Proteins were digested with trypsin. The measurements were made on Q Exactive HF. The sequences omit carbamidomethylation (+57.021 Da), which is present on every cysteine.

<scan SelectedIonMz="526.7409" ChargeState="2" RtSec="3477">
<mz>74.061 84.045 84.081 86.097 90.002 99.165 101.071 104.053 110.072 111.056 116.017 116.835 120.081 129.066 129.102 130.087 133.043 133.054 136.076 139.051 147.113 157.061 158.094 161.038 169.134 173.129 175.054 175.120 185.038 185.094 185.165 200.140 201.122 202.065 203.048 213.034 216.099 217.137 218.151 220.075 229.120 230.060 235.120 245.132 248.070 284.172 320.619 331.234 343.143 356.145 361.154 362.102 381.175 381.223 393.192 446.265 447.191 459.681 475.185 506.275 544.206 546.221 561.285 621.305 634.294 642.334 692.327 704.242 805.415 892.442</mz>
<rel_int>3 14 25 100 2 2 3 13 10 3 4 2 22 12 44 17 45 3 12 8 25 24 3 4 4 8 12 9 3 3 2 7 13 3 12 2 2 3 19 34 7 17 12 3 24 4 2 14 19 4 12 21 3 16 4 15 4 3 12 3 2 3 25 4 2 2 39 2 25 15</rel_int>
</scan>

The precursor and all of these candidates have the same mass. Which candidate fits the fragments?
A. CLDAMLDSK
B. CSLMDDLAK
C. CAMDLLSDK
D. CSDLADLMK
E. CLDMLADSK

B, i.e. CSLMDDLAK.

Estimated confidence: 99%
Peak labels:
imm K-NH3 84.081
imm L/I 86.097
imm M 104.053
y1-H2O 129.102
y1-NH3 130.087
a1 133.043
y1 147.113
y2-H2O 200.140
y2-NH3 201.122
internal-LM-CO 217.137
y2 218.151
a2 220.075
internal-DL 229.120
b2-H2O 230.060
internal-LM 245.132
b2 248.070
y3 331.234
b3-H2O 343.143
b3 361.154
internal-MDD 362.102
y4 446.265
internal-SLMD 447.191
internal-LMDD 475.185
y5 561.285
y6 692.327
b6-H2O 704.242
y7 805.415
y8 892.442